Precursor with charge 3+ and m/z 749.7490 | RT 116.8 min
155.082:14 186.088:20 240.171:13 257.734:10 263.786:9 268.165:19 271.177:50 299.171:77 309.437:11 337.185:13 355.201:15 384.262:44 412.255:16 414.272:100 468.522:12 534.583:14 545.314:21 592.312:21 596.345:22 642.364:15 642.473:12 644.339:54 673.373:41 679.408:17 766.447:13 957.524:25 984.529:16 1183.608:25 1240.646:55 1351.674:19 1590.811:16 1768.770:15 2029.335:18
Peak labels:
y4	414.272
y5	545.314
y6	673.373
y6++	337.185
y9	957.524
y11	1183.608
y11++	592.312
y12	1240.646
b4	299.171
b5	412.255
b8	679.408
b9	766.447
y13-NH3	1351.674
a4	271.177
a5	384.262
int. PG	155.082
int. QG	186.088
int. LPG	268.165
int. PGIS	355.201
int. PGISIQ	596.345
What it could be:
#1 IGGALPGISIQGPEGNLQMPGIK | 90%
Calculated monoisotopic mass: 2246.2093 Da | Error: +7.1 ppm | Explained intensity: 74% | Backbone bonds with an ion: 10 of 22 | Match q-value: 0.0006 | Source protein: AHNAK nucleoprotein (Ahnak, E9Q616) | Position in protein: 5256-5278

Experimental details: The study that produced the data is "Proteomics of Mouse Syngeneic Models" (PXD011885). Source species: Mus musculus. Lysis in 100 mM sodium carbonate; 20,000 g pellet as membrane fraction solubilised in RIPA; FASP digestion with trypsin/LysC; nano-LC C18 EASY-Spray column on Q Exactive, label-free (LFQ). The sample: strain: LLCsr; tumor type: lung cancer; extract: membrane-enriched fraction. For digestion, trypsin was used. Instrument used: Q Exactive. Fragmentation used: HCD.